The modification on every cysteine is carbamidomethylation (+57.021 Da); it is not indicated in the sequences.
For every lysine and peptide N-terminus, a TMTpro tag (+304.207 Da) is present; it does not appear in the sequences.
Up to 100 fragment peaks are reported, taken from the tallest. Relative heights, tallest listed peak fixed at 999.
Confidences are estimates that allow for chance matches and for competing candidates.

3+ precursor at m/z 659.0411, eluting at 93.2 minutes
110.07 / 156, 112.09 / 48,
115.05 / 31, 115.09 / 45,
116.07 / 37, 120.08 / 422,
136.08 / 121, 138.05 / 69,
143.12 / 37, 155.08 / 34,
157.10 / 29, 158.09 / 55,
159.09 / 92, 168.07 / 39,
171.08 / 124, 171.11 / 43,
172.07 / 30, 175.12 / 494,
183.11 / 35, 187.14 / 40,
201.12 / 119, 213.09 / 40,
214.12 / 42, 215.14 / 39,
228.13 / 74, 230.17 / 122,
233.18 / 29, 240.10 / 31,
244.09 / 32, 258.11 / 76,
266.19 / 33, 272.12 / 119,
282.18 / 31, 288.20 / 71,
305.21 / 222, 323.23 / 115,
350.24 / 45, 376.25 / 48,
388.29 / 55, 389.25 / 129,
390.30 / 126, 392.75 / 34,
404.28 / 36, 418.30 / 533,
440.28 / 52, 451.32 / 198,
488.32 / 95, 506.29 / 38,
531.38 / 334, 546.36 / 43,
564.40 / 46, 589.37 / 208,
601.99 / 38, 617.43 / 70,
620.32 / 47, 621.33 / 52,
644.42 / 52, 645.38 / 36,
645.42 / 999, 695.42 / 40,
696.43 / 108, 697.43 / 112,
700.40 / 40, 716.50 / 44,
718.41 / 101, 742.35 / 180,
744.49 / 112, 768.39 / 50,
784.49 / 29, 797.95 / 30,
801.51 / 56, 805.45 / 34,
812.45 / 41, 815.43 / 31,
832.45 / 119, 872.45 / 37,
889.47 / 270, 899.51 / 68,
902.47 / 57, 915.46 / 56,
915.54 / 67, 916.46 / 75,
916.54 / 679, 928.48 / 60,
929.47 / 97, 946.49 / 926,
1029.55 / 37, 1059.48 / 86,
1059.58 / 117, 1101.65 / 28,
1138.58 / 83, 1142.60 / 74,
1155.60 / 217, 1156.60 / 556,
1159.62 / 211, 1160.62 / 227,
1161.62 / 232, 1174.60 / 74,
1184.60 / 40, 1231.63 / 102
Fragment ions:
y1 +R: 175.12
y2 +L: 288.20
y3 +T: 389.25
y4 +V: 488.32
y5 +T: 589.37
y6 +E: 718.41
y7 +N: 832.45
y8 +G: 889.47
y9 +G: 946.49
y10 +I: 1059.58
y11 +D: 1174.60
y12 +G: 1231.63
b1 +I: 418.30
b2 +L: 531.38
b3 +N: 645.42
b4 +V: 744.49
b5 +G: 801.51
b6 +D: 916.54
y1-NH3: 158.09
y6-H2O: 700.40
y7-NH3: 815.43
y8-NH3: 872.45
y9-H2O: 928.48
y9-NH3: 929.47
b5-NH3: 784.49
b6-NH3: 899.51
a1: 390.30
a3: 617.43
a4: 716.50
internal-GG: 115.05
internal-IG-CO: 143.12
internal-VG: 157.10
internal-IG: 171.11
internal-GN: 172.07
internal-TV-H2O: 183.11
internal-TL-CO: 187.14
internal-TV: 201.12
internal-NV: 214.12
internal-TL: 215.14
internal-LN: 228.13
internal-NE: 244.09
internal-VGD: 272.12
Imm-R-NH3: 112.09
intact tag: 305.21
Ranked matches:
#1 ILNVGDIGGNETVTLR: 0.99
PTMs: only the fixed ones
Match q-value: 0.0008
Protein: Protein-glutamine gamma-glutamyltransferase K (TGM1, P22735)
Protein positions: 738-753
Protein's organism: Homo sapiens
Neutral mass: 1974.101 Da

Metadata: The sample originates from Homo sapiens. The digesting enzyme was trypsin. Which instrument and fragmentation? Orbitrap Exploris 480 and HCD.